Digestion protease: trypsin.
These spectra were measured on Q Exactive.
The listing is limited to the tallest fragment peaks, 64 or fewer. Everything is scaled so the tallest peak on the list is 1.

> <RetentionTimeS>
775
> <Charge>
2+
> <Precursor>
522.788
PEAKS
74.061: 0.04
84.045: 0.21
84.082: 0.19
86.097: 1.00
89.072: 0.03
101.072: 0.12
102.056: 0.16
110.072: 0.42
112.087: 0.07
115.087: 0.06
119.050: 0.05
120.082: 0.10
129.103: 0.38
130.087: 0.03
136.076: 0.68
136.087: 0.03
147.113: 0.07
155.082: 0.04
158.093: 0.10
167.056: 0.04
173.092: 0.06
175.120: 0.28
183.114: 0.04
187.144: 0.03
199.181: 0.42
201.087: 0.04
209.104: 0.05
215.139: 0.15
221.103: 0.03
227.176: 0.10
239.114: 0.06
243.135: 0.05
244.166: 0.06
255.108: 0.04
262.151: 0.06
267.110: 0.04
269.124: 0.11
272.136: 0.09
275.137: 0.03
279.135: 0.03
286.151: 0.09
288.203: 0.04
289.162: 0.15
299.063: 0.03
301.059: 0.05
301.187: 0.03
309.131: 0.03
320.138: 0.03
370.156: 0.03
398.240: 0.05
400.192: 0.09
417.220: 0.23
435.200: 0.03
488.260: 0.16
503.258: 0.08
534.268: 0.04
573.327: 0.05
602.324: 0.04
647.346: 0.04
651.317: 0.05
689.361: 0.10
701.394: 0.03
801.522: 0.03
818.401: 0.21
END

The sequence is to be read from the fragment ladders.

Precursor neutral mass is 1043.561 Da (m/z 522.788, charge state 2+).

y series, read from the C-terminus, starting from water plus a proton (19.018):
y1 175.120: +156.102 = R
y 503.258: +328.138 = an unresolved gap
y 602.324: +99.066 = V
y 689.361: +87.037 = S
y 818.401: +129.040 = E
From the last y ion to the whole peptide (MH+): 226.17 = possibly L/I + L/I

What the steps support is [226.17 Da]ESV[328.138 Da]R; they leave the rest open.

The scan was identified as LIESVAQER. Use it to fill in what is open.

226.17 = LI (calculated 226.168)
328.138 = AQE (calculated 328.138)
Peptide mass: 1043.561 Da (calculated).

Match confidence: 0.99
Marked peaks: Imm-L/I = 86.097, a2 = 199.181, y1 = 175.120, y7 = 818.401, Imm-E-H2O = 84.045, Imm-E = 102.056, Imm-Q = 101.072, b2 = 227.176, y6 = 689.361, y1-NH3 = 158.093, y2-H2O = 286.151, y4 = 503.258, Imm-R-NH3 = 112.087, y5 = 602.324